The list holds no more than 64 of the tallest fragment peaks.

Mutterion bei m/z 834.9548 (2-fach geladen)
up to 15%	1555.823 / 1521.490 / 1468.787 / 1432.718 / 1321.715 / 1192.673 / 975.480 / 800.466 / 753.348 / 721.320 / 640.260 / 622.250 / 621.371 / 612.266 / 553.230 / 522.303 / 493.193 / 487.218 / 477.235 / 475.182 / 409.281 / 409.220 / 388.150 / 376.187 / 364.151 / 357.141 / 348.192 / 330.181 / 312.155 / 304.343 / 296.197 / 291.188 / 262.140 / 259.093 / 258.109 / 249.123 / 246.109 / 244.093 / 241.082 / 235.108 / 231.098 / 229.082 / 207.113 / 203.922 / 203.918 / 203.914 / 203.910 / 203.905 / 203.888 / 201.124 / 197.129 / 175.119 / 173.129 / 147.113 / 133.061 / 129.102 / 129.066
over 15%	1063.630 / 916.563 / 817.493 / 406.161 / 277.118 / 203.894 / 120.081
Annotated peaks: immonium F (120.081); a(2) (173.129); y(1) (175.119); internal VP (197.129); b(2) (201.124); internal SF-CO (207.113); internal EE-CO (231.098); internal SF (235.108); internal EE-H2O (241.082); internal FE-CO (249.123); internal EE (259.093); internal FE (277.118); internal VPV (296.197); b(3)-H2O (330.181); b(3) (348.192); internal SFE (364.151); internal EFV (376.187); internal FEE-H2O (388.150); internal FEE (406.161); y(3) (409.220); internal PVVL (409.281); b(4) (477.235); internal SFEE (493.193); y(4) (522.303); internal FEEF (553.230); y(5) (621.371); b(6) (753.348); y(7)-NH3 (800.466); y(7) (817.493); y(8) (916.563); y(9) (1063.630); y(10) (1192.673); y(11) (1321.715); y(12) (1468.787); y(13) (1555.823)
Possible peptides: {"ISFEEFVPVVLSFR": "secure, 99%"}
Calculated monoisotopic mass: 1667.8923 Da | Error: +1.6 ppm | Explained intensity: 77% | Neutral mass: 1667.895 Da

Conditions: Digest: trypsin. The instrument was Q Exactive.